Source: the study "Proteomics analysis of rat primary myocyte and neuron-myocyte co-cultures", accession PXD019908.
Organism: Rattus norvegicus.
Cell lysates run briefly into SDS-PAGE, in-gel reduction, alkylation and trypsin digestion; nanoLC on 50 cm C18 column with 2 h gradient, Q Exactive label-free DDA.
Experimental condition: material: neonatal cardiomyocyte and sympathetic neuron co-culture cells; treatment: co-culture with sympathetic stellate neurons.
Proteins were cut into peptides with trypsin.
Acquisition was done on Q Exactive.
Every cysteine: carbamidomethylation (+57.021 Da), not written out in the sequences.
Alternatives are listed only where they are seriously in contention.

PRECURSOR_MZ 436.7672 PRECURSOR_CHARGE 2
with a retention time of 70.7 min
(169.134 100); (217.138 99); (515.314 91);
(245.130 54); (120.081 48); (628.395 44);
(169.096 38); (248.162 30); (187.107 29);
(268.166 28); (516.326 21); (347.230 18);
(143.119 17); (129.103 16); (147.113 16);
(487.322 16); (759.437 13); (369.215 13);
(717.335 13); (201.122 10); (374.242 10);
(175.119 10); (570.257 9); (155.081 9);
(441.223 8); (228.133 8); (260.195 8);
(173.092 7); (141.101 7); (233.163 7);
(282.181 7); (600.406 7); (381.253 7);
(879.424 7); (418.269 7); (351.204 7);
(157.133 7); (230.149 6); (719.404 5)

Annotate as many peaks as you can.
147.113 [y1 +K], 248.162 [y2 +T], 347.230 [y3 +V], 418.269 [y4 +A], 515.314 [y5 +P], 628.395 [y6 +I], 759.437 [y7 +M], 245.130 [b2 +LM], 129.103 [y1-H2O], 230.149 [y2-H2O], 201.122 [y4-NH3++], 217.138 [a2], 141.101 [int(PA-CO)], 169.096 [int(PA)], 268.166 [int(PAV)], 282.181 [int(IPA)], 369.215 [int(PAVT)]

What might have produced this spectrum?
LMIPAVTK
Estimated confidence: 0.99
Also possible: -

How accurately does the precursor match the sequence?
Since the calculated m/z is 436.7673, the error works out to -0.3 ppm.

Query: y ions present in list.
y1, y2, y3, y4, y5, y6 and y7.

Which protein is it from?
Titin (Ttn, A0A8I5ZU83), residues 65 to 72.

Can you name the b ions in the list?
b2.